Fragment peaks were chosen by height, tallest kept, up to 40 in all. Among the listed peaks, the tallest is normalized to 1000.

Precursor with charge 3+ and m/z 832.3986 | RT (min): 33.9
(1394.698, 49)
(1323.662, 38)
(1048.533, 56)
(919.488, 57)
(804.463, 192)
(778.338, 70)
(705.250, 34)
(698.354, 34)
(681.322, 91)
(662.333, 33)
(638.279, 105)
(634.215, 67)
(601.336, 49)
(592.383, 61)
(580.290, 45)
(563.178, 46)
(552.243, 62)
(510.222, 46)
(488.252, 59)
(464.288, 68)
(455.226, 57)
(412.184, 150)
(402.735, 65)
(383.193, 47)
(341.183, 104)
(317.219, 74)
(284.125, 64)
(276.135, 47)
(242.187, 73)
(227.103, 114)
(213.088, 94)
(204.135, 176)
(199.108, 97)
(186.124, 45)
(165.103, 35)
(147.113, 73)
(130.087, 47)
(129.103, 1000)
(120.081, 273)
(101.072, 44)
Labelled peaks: 147.113 -> y_1 +K | 204.135 -> y_2 +G | 317.219 -> y_3 +L | 464.288 -> y_4 +F | 592.383 -> y_5 +K | 804.463 -> y_7 +PD | 402.735 -> y_7++ | 919.488 -> y_8 +D | 1048.533 -> y_9 +E | 1323.662 -> y_11 +FQ | 662.333 -> y_11++ | 1394.698 -> y_12 +A | 242.187 -> b_2 +LK | 129.103 -> y_1-H2O | 130.087 -> y_1-NH3 | 186.124 -> y_2-H2O | 580.290 -> y_10-NH3++ | 284.125 -> internal PDA | 341.183 -> internal PDK | 412.184 -> internal PDAQ | 488.252 -> internal PDKF | 510.222 -> internal PEPDA | 563.178 -> internal PDAQC(triox) | 601.336 -> internal PDKFL | 634.215 -> internal PDAQC(triox)A | 638.279 -> internal PEPDAQ | 101.072 -> Q immonium | 120.081 -> F immonium
Proposed sequence: LKPEPDAQC(triox)AAFQEDPDKFLGK
Confidence: moderate, 80%
Alternative assignments: none close

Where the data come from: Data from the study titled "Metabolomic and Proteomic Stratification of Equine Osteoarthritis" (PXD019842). In terms of species, the sample is from Equus caballus. Sample details: material: synovial fluid; extract: native (no depletion). Digestion enzyme: trypsin. MS used: Q Exactive.